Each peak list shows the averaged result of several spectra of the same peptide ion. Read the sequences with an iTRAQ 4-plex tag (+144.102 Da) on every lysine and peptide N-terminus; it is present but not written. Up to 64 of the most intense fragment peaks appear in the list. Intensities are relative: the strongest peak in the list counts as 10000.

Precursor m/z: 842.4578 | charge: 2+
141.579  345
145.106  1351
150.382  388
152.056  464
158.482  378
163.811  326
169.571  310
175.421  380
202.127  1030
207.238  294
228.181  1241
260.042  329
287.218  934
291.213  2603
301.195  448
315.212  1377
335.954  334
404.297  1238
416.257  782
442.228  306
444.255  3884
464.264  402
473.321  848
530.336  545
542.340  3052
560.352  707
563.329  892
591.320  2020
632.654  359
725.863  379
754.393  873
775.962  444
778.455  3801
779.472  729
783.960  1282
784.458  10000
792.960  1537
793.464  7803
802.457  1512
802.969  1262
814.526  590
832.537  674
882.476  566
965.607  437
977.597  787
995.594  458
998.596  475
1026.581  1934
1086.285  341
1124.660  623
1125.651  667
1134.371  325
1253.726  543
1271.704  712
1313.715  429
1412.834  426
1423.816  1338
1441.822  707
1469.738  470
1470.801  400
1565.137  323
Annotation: 145.106 cleaved tag | 202.127 b1 | 287.218 a2 | 291.213 y1 | 315.212 b2 | 404.297 y2 | 416.257 a3 | 444.255 b3 | 473.321 y3-H3PO4 | 560.352 y4-H3PO4 | 563.329 a4 | 591.320 b4 | 793.464 prec-H3PO4 2+ | 832.537 y5-H3PO4 | 998.596 a6 | 1026.581 b6 | 1271.704 y8-H3PO4
Best hit: GLEFYKSS[Phospho]LK
Certainty: 90%
Runners-up: GLEFYKS[Phospho]SLK (confidence 10%)
Localization is not certain.
Mods: phosphorylation on S8; Theoretical neutral mass: 1682.9010 Da; Share of listed intensity explained: 42%; Cleavages seen: 7 of 9; Protein: High molecular weight rhoptry protein 3 (RhopH3, Q8I395); Position in protein: 847-856; Protein's organism: Plasmodium falciparum; Residues whose order the peaks leave open: Y5-K6, S7-S8

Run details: The origin of the sample is Plasmodium falciparum. The spectra were recorded with HCD fragmentation.